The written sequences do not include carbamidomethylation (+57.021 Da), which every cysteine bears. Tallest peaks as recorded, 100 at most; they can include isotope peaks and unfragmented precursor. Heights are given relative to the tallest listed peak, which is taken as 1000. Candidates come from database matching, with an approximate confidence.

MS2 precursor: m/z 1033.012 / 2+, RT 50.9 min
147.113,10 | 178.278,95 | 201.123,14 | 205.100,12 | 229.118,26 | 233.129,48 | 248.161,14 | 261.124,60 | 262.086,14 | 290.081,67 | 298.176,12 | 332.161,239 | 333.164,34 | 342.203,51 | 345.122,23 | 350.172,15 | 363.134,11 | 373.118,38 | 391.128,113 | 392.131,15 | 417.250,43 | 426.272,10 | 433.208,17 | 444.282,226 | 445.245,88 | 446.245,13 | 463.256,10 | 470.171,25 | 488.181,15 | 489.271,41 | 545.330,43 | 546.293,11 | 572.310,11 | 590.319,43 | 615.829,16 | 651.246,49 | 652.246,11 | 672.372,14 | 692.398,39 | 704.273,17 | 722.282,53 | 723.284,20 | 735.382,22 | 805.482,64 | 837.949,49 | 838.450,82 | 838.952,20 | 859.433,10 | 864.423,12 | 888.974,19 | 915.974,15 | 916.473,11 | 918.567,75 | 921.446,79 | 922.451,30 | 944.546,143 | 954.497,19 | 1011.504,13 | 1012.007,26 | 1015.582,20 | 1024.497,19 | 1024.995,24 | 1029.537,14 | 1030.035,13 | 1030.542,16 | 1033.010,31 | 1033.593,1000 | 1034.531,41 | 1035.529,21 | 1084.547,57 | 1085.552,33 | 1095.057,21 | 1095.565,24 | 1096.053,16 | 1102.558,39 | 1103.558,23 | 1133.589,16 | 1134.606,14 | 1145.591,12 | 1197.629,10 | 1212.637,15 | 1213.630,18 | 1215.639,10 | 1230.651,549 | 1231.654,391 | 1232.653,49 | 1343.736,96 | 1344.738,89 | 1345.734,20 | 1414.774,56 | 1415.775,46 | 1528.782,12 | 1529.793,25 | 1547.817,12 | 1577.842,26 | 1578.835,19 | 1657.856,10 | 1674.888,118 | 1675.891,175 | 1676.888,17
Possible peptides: {"(carb)-DMTPYALPVIGEVRSMDK": "85%"}
Modifications: carbamylation on the N-terminus
Elemental formula: C89H145N23O29S2
Neutral mass: 2064.009 Da
Annotated peaks: y1 (147.11), y6 (735.38), y7 (864.42), y8 (921.45), y10 (1133.59), y11 (1230.65), y11^2 (615.83), y12 (1343.74), y12^2 (672.37), y13 (1414.77), y14 (1577.84), y15 (1674.89), y15^2 (837.95), b2 (290.08), b3 (391.13), b4 (488.18), b5 (651.25), b6 (722.28), y11-18 (1212.64), y11-17 (1213.63), y15-17 (1657.86), b3-18 (373.12), b4-18 (470.17), b6-18 (704.27), a2 (262.09), a3 (363.13), prec-17^2 (1024.50), prec^2 (1033.01), internal EV-28 (201.12), internal EV (229.12), internal PY-28 (233.13), internal PY (261.12), internal PYA (332.16), internal TPYA (433.21), internal PYAL (445.25), internal PYA isotope (333.16), b3 isotope (392.13), internal PYAL isotope (446.25), b5 isotope (652.25), b6 isotope (723.28), y15^2 isotope (838.45), y15^2 2nd isotope (838.95), y8 isotope (922.45), prec-17^2 isotope (1025.00), y11 isotope (1231.65), y11 2nd isotope (1232.65), y12 isotope (1344.74), y12 2nd isotope (1345.73), y13 isotope (1415.78), y14 isotope (1578.84), y15 isotope (1675.89), y15 2nd isotope (1676.89)

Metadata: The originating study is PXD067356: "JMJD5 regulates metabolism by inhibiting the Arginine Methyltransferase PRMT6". Species in the dataset: Homo sapiens and Mus musculus. Sample conditions: genotype: JMJD5 wild type. Digestion was done with trypsin. Data were collected with HCD fragmentation on Orbitrap Fusion Lumos.